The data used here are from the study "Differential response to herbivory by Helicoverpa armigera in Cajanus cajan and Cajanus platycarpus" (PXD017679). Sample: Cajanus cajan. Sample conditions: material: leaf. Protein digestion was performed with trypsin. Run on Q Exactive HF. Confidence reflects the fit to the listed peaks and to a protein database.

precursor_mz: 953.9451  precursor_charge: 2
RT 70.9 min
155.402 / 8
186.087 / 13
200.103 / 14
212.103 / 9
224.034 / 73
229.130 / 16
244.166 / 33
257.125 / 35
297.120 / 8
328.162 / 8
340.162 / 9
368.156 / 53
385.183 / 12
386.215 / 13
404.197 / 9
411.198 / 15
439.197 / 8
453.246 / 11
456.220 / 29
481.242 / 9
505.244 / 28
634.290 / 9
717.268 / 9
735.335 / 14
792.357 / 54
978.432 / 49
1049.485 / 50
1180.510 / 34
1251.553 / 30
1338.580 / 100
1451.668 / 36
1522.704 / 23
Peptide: AGGAQAISAMAWGTETC(+57.02)PK, probability 0.99
Modified residues: carbamidomethylation on C17
Elemental formula: C80H127N23O27S2
Precursor mass error: +2.3 ppm
Explained intensity: 74%
Cleavages seen: 14 of 18
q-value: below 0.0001
Neutral mass: 1905.876 Da
Peak assignments: 244.17 is y2, 404.20 is y3, 505.24 is y4, 634.29 is y5, 735.34 is y6, 792.36 is y7, 978.43 is y8, 1180.51 is y10, 1251.55 is y11, 1338.58 is y12, 1451.67 is y13, 1522.70 is y14, 186.09 is b3, 257.13 is b4, 385.18 is b5, 456.22 is b6, 368.16 is b5-NH3, 439.20 is b6-NH3, 229.13 is a4, 200.10 is int. AQ, 328.16 is int. GAQA